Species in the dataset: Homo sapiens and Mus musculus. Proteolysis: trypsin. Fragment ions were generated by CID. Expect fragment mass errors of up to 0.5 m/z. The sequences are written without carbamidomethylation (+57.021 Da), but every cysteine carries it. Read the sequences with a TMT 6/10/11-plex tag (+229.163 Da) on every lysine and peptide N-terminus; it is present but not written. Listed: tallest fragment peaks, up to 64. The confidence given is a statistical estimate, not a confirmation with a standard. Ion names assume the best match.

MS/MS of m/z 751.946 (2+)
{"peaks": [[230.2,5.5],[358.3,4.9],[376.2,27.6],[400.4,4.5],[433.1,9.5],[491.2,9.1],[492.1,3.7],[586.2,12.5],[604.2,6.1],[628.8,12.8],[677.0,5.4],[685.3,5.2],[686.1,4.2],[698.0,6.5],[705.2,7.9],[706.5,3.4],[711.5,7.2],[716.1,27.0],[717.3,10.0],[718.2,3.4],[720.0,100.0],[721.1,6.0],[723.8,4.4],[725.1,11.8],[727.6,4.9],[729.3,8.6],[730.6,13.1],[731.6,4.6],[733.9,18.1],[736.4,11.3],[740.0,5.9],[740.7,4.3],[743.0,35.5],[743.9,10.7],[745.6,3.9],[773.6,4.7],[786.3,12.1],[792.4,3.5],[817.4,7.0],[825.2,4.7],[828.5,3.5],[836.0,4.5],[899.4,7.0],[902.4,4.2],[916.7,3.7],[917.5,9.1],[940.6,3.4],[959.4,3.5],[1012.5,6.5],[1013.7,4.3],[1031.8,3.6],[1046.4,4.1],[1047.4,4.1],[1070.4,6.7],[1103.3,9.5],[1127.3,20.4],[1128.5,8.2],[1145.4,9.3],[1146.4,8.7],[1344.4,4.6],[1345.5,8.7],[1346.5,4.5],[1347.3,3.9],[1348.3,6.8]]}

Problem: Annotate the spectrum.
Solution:
precursor-H2O(2+)	743.0
y1	376.2
b8	1127.3
b3	586.2
b5	786.3
y8	1145.4
y2	491.2
y6	917.5
b7	1012.5
y3	604.2
y7	1046.4
y2+i	492.1
y5-H2O	828.5

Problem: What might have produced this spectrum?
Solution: QVEAELIDK [confident]